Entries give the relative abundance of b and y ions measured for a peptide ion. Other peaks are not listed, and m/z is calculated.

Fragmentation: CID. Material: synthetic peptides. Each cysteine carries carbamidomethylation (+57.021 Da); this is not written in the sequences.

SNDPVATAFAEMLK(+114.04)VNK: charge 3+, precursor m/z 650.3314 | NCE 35
202.082 0.07 "b2"
261.156 0.03 "y2"
317.109 0.19 "b3"
360.224 0.04 "y3"
414.162 0.01 "b4"
423.747 0.01 "y6^2+"
488.268 0.02 "y7^2+"
513.230 0.02 "b5"
523.787 0.01 "y8^2+"
584.267 0.05 "b6"
597.321 0.03 "y9^2+"
602.362 0.08 "y4"
632.840 0.17 "y10^2+"
683.363 0.09 "y11^2+"
685.315 0.02 "b7"
715.446 0.04 "y5"
718.882 0.21 "y12^2+"
756.352 0.03 "b8"
768.416 0.24 "y13^2+"
795.385 0.03 "b14^2+"
816.943 1.00 "y14^2+"
844.919 0.03 "b15^2+"
846.487 0.03 "y6"
874.456 0.59 "y15^2+"
901.941 0.02 "b16^2+"
903.421 0.01 "b9"
931.477 0.01 "y16^2+"
975.529 0.02 "y7"
1046.566 0.01 "y8"
1103.500 0.01 "b11"
1193.635 0.01 "y9"

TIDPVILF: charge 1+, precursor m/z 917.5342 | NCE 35
526.287 0.12 "b5"
588.376 0.30 "y5"
639.371 0.74 "b6"
703.403 0.11 "y6"
752.455 1.00 "b7"

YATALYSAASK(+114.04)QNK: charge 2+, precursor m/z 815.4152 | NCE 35
261.156 0.05 "y2"
336.155 0.06 "b3"
389.214 0.21 "y3"
407.193 0.05 "b4"
430.733 0.05 "y7^2+"
474.249 0.03 "y8^2+"
520.277 0.17 "b5"
555.781 0.09 "y9^2+"
612.323 0.05 "y10^2+"
621.312 0.01 "b11^2+"
631.352 0.31 "y4"
647.841 0.16 "y11^2+"
683.340 0.23 "b6"
698.365 0.27 "y12^2+"
718.384 0.70 "y5"
733.884 0.07 "y13^2+"
742.362 0.06 "b13^2+"
770.372 0.10 "b7"
789.421 0.62 "y6"
841.409 0.11 "b8"
860.458 0.50 "y7"
912.446 0.21 "b9"
947.490 1.00 "y8"
999.478 0.04 "b10"
1110.554 0.98 "y9"
1223.638 0.28 "y10"
1241.616 0.13 "b11"
1294.675 0.08 "y11"
1369.675 0.11 "b12"
1483.718 0.06 "b13"

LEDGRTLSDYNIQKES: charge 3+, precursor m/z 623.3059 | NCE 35
235.092 0.02 "y2"
243.134 0.09 "b2"
302.669 0.01 "y5^2+"
358.161 0.02 "b3"
359.690 0.03 "y6^2+"
363.187 0.11 "y3"
393.211 0.03 "b7^2+"
436.727 0.02 "b8^2+"
441.222 0.03 "y7^2+"
491.246 0.21 "y4"
494.241 0.08 "b9^2+"
498.735 0.01 "y8^2+"
542.251 0.02 "y9^2+"
571.283 0.04 "b5"
575.772 0.11 "b10^2+"
598.793 0.02 "y10^2+"
604.330 0.16 "y5"
632.794 0.09 "b11^2+"
672.331 0.03 "b6"
689.336 0.28 "b12^2+"
718.373 0.16 "y6"
727.368 0.02 "y12^2+"
753.365 0.28 "b13^2+"
755.878 0.05 "y13^2+"
785.415 0.06 "b7"
813.392 1.00 "y14^2+"
817.413 0.24 "b14^2+"
872.447 0.05 "b8"
877.913 0.12 "y15^2+"
881.934 0.86 "b15^2+"
987.474 0.08 "b9"
996.463 0.02 "y8"
1083.495 0.03 "y9"
1150.537 0.03 "b10"
1264.580 0.03 "b11"
1377.664 0.01 "b12"

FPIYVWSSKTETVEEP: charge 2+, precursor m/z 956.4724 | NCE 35
358.213 0.01 "b3"
374.156 0.02 "y3"
473.224 0.04 "y4"
521.276 0.03 "b4"
574.272 0.01 "y5"
620.344 0.11 "b5"
669.840 0.02 "b11^2+"
696.338 0.07 "y12^2+"
703.314 0.02 "y6"
720.364 0.02 "b12^2+"
769.898 0.05 "b13^2+"
804.362 0.07 "y7"
806.424 0.13 "b6"
834.412 0.09 "y14^2+"
882.938 0.02 "y15^2+"
893.456 0.06 "b7"
898.941 1.00 "b15^2+"
932.457 0.04 "y8"
1019.489 0.03 "y9"
1106.521 0.03 "y10"
1108.583 0.04 "b9"
1209.630 0.03 "b10"
1292.600 0.08 "y11"
1338.673 0.03 "b11"
1391.669 0.04 "y12"
1439.721 0.03 "b12"
1538.789 0.10 "b13"
1554.732 0.03 "y13"
1667.832 0.09 "b14"
1796.874 0.01 "b15"

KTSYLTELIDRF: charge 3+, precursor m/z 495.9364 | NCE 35
166.086 0.07 "y1"
275.653 0.10 "y4^2+"
322.187 0.03 "y2"
332.195 0.12 "y5^2+"
347.692 0.04 "b6^2+"
396.716 0.04 "y6^2+"
412.213 0.09 "b7^2+"
437.214 0.43 "y3"
447.240 0.07 "y7^2+"
468.755 0.56 "b8^2+"
480.245 0.02 "b4"
525.297 0.21 "b9^2+"
550.298 0.64 "y4"
582.811 0.02 "b10^2+"
593.329 0.10 "b5"
660.862 1.00 "b11^2+"
663.382 0.18 "y5"
694.377 0.07 "b6"
792.425 0.04 "y6"
823.420 0.22 "b7"
936.504 0.10 "b8"

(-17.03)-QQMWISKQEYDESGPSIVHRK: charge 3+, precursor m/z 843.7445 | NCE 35
240.098 0.03 "b2"
270.174 0.01 "y4^2+"
303.214 0.04 "y2"
326.716 0.01 "y5^2+"
370.232 0.03 "y6^2+"
371.138 0.18 "b3"
418.759 0.11 "y7^2+"
440.273 0.14 "y3"
443.218 0.01 "b7^2+"
447.269 0.08 "y8^2+"
490.785 0.12 "y9^2+"
507.247 0.02 "b8^2+"
539.341 0.18 "y4"
555.307 0.22 "y10^2+"
557.218 0.39 "b4"
571.769 0.03 "b9^2+"
612.820 0.05 "y11^2+"
652.425 0.07 "y5"
653.300 0.02 "b10^2+"
670.302 0.12 "b5"
694.352 0.07 "y12^2+"
710.814 0.02 "b11^2+"
739.457 0.08 "y6"
757.334 0.08 "b6"
758.873 0.09 "y13^2+"
775.335 0.02 "b12^2+"
818.851 0.05 "b13^2+"
822.902 0.12 "y14^2+"
836.510 0.11 "y7"
885.429 0.01 "b7"
886.950 0.10 "y15^2+"
893.532 0.16 "y8"
895.888 0.03 "b15^2+"
930.466 1.00 "y16^2+"
939.404 0.01 "b16^2+"
980.564 0.15 "y9"
987.008 0.68 "y17^2+"
995.946 0.05 "b17^2+"
1013.487 0.15 "b8"
1045.480 0.03 "b18^2+"
1080.048 0.20 "y18^2+"
1109.606 0.11 "y10"
1114.010 0.03 "b19^2+"
1142.530 0.11 "b9"
1145.568 0.06 "y19^2+"
1192.060 0.04 "b20^2+"
1209.597 0.01 "y20^2+"
1224.633 0.05 "y11"
1305.593 0.03 "b10"
1387.696 0.01 "y12"
1420.620 0.11 "b11"
1549.663 0.02 "b12"
1636.695 0.02 "b13"
1693.716 0.02 "b14"

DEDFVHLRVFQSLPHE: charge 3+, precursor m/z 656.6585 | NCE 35
245.077 0.13 "b2"
248.132 0.02 "y4^2+"
285.119 0.09 "y2"
291.648 0.02 "y5^2+"
355.677 0.01 "y6^2+"
360.104 0.11 "b3"
372.153 0.02 "b6^2+"
382.172 0.28 "y3"
428.695 0.06 "b7^2+"
478.745 0.05 "y8^2+"
495.256 0.03 "y4"
507.172 0.33 "b4"
556.280 0.11 "b9^2+"
556.796 0.26 "y9^2+"
582.288 0.07 "y5"
606.241 0.21 "b5"
613.338 0.71 "y10^2+"
629.814 0.54 "b10^2+"
681.867 0.99 "y11^2+"
693.844 0.16 "b11^2+"
710.347 0.06 "y6"
731.402 0.58 "y12^2+"
737.360 0.25 "b12^2+"
743.299 0.09 "b6"
793.902 0.22 "b13^2+"
804.936 0.45 "y13^2+"
842.428 0.15 "b14^2+"
856.384 0.19 "b7"
857.415 0.15 "y7"
862.449 1.00 "y14^2+"
910.958 0.19 "b15^2+"
926.971 0.16 "y15^2+"
956.484 0.06 "y8"
1012.485 0.01 "b8"
1111.553 0.06 "b9"
1112.585 0.02 "y9"
1225.669 0.02 "y10"

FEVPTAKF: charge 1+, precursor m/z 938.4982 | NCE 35
277.118 0.02 "b2"
294.181 0.04 "y2"
365.218 0.04 "y3"
376.187 0.05 "b3"
466.266 0.02 "y4"
473.239 0.01 "b4"
563.319 1.00 "y5"
574.287 0.03 "b5"
645.324 0.40 "b6"
662.387 0.66 "y6"
773.419 0.16 "b7"
791.430 0.07 "y7"

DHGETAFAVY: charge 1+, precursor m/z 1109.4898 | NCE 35
439.157 0.01 "b4"
540.205 0.02 "b5"
611.242 0.08 "b6"
758.310 0.19 "b7"
829.348 0.40 "b8"
857.404 0.01 "y8"
928.416 1.00 "b9"
994.463 0.03 "y9"

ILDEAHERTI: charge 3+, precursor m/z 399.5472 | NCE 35
227.175 0.08 "b2"
363.698 0.06 "y6^2+"
428.220 0.03 "y7^2+"
485.733 1.00 "y8^2+"
542.282 0.56 "b5"

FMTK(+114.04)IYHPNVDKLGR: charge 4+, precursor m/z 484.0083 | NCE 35
158.445 0.01 "y4^3+"
232.140 0.02 "y2"
237.163 0.03 "y4^2+"
279.116 0.04 "b2"
344.211 0.02 "y6^2+"
345.224 0.04 "y3"
345.841 0.02 "b7^3+"
400.216 0.03 "y10^3+"
437.910 0.03 "y11^3+"
449.728 0.11 "b6^2+"
473.319 0.03 "y4"
518.288 0.12 "y9^2+"
552.306 1.00 "y13^3+"
586.971 0.02 "b14^3+"
588.346 0.02 "y5"
595.986 0.19 "y14^3+"
599.820 0.03 "y10^2+"
656.362 0.07 "y11^2+"
687.415 0.01 "y6"
730.853 0.01 "b11^2+"
777.431 0.01 "y12^2+"

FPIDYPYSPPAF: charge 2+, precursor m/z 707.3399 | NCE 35
334.176 0.11 "y3"
358.213 0.02 "b3"
431.229 1.00 "y4"
473.239 0.03 "b4"
518.261 0.23 "y5"
636.303 0.39 "b5"
681.324 0.02 "y6"
733.356 0.01 "b6"
778.377 0.36 "y7"
896.419 0.20 "b7"
941.440 0.02 "y8"
983.451 0.91 "b8"
1056.467 0.01 "y9"
1080.504 0.03 "b9"
1248.594 0.10 "b11"

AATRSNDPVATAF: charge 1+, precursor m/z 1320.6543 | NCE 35
601.305 0.02 "b6"
716.332 1.00 "b7"
983.490 0.01 "b10"
1155.575 0.02 "b12"